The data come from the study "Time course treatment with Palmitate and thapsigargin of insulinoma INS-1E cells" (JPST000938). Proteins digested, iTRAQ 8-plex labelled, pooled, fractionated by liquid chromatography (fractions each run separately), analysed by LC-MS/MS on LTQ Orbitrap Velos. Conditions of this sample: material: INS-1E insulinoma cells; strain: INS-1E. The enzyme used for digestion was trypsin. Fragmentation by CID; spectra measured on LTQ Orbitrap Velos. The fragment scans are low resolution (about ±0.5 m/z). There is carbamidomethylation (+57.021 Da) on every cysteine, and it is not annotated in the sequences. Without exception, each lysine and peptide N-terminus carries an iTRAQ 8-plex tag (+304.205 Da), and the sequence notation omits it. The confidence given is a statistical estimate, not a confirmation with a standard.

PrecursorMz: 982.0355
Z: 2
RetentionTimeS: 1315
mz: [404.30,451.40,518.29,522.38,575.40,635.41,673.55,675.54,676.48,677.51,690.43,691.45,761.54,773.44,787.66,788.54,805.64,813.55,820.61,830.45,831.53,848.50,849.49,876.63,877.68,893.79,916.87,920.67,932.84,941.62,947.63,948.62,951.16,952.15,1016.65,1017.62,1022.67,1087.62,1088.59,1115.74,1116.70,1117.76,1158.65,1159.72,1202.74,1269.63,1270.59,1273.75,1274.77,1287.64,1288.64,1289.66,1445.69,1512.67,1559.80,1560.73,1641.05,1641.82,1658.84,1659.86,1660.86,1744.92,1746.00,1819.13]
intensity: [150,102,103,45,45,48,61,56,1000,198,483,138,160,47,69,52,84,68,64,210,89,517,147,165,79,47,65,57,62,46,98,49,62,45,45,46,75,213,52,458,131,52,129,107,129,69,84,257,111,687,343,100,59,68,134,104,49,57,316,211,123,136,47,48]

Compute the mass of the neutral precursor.
1962.056 Da; that is (m/z − 1.00728) times 2.

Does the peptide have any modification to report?
No, none.

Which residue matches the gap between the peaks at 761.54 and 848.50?
The distance between the peaks is 86.96, which fits the residue mass of serine (S), 87.03.

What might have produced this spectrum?
VNGDASPAAAEPGAK
P(correct): 99%
Alternative assignments: none

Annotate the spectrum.
404.30 b1; 451.40 y1; 518.29 b2; 522.38 y2; 575.40 b3; 676.48 y4; 677.51 y4 iso1; 690.43 b4; 691.45 b4 iso1; 761.54 b5; 805.64 y5; 820.61 a6; 830.45 b6-H2O; 848.50 b6; 849.49 b6 iso1; 876.63 y6; 877.68 y6 iso1; 947.63 y7; 948.62 y7 iso1; 1016.65 b8; 1087.62 b9; 1088.59 b9 iso1; 1115.74 y9; 1116.70 y9 iso1; 1158.65 b10; 1159.72 b10 iso1; 1202.74 y10; 1269.63 b11-H2O; 1270.59 b11-NH3; 1273.75 y11; 1274.77 y11 iso1; 1287.64 b11; 1288.64 b11 iso1; 1445.69 y13; 1512.67 b14; 1559.80 y14; 1560.73 y14 iso1